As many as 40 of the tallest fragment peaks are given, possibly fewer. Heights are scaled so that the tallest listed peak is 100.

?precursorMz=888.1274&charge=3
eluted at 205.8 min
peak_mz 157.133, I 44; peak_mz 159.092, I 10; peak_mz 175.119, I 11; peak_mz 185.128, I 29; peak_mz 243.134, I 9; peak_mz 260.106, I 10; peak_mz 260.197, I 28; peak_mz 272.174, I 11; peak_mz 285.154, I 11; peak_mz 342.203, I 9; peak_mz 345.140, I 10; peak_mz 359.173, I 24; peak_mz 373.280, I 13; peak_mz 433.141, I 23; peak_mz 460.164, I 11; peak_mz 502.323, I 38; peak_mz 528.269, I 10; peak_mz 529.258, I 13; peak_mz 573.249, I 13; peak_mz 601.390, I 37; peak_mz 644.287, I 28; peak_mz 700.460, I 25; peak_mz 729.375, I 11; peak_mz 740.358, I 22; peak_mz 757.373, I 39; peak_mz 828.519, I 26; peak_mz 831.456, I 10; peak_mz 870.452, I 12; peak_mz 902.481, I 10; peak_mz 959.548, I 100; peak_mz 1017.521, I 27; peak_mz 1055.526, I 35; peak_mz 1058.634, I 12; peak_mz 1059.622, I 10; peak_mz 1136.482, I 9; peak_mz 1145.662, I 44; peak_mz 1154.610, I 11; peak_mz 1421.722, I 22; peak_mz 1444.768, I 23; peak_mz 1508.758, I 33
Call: ALTNEDIINAVSEM[Oxidation]SVMQVVELIK (confidence 99%)
PTMs: oxidation on M14 | Formula: C114H196N28O40S2 | Monoisotopic mass: 2661.3605 Da | Mass error: -0.1 ppm | Intensity explained: 83% | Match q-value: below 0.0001 | Protein's organism: Pseudomonas aeruginosa | Measured neutral mass: 2661.360 Da
Fragment annotation: 260.197 y2, 373.280 y3, 502.323 y4, 601.390 y5, 700.460 y6, 828.519 y7, 959.548 y8, 1058.634 y9, 1145.662 y10, 1421.722 y12, 1508.758 y13, 185.128 b2, 529.258 b5, 644.287 b6, 757.373 b7, 870.452 b8, 1055.526 b10, 1154.610 b11, 1444.768 y13-64, 740.358 b7-17, 157.133 a2, 729.375 a7, 243.134 int(EL), 260.106 int(MQ), 285.154 int(NAV), 342.203 int(DII), 345.140 int(TNE), 359.173 int(VMQ), 460.164 int(TNED)

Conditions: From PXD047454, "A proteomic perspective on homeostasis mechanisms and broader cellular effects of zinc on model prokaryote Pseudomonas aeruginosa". Species of origin: Pseudomonas aeruginosa PAO1. The sample: material: cells; medium: M9 minimal medium; time: 16 h (mid-log phase). enzyme=trypsin. Note that the instrument was Q Exactive.